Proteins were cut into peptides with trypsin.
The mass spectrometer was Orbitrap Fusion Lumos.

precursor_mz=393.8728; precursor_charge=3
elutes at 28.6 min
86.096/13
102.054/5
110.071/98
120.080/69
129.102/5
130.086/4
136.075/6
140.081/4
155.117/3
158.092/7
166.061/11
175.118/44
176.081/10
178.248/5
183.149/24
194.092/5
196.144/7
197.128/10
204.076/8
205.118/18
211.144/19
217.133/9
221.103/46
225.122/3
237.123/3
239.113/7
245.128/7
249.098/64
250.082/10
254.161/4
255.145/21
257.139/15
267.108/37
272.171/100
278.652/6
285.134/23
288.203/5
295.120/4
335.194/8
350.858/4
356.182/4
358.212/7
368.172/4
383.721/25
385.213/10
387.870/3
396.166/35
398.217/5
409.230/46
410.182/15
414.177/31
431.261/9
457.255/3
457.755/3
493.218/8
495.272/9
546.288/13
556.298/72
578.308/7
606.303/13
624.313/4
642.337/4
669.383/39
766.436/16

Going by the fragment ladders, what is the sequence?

A precursor at m/z 393.8728 with charge 3+ means a neutral mass of 1178.597 Da.

Series: y; read from: C-terminus; start: water plus a proton (19.018):
y1 175.118: +156.100 = R
y2 272.171: +97.053 = P
y3 409.230: +137.059 = H
y4 556.298: +147.068 = F
y5 669.383: +113.085 = L/I
y6 766.436: +97.053 = P
Spacing between the final y ion and MH+: 413.17 = a gap that this step does not resolve

b series from the N-terminal end, starting value H+ (1.007):
b2 267.108: +266.101 = a gap, perhaps E + H
b3 414.177: +147.069 = F
b5 624.313: +210.136 = a gap, perhaps L/I + P

Combined: [266.101]FPLFHPR. These steps give only the mass of each gap. Leu and Ile weigh the same, so both are written L.

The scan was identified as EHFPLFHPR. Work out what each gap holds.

266.101: EH, 266.102 by calculation
The whole peptide comes to 1178.599 Da, against 1178.597 measured.

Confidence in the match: 0.99
Explained peaks: immonium L/I (86.096), a1 (102.054), immonium H (110.071), immonium F (120.080), y1-NH3 (158.092), y1 (175.118), int. PL-CO (183.149), y3²⁺ (205.118), int. PL (211.144), int. FP-CO (217.133), a2 (239.113), int. FP (245.128), b2-H2O (249.098), y2-H2O (254.161), y2-NH3 (255.145), int. HF-CO (257.139), b2 (267.108), y2 (272.171), y4²⁺ (278.652), int. HF (285.134), y5²⁺ (335.194), y8³⁺ (350.858), int. FPL (358.212), y6²⁺ (383.721), parent-H2O³⁺ (387.870), b3-H2O (396.166), int. LFH (398.217), y3 (409.230), b3 (414.177), y7²⁺ (457.255), y7²⁺ isotope (457.755), b4-H2O (493.218), int. HFPL (495.272), y4 (556.298), b5-H2O (606.303), b5 (624.313), y5 (669.383), y6 (766.436)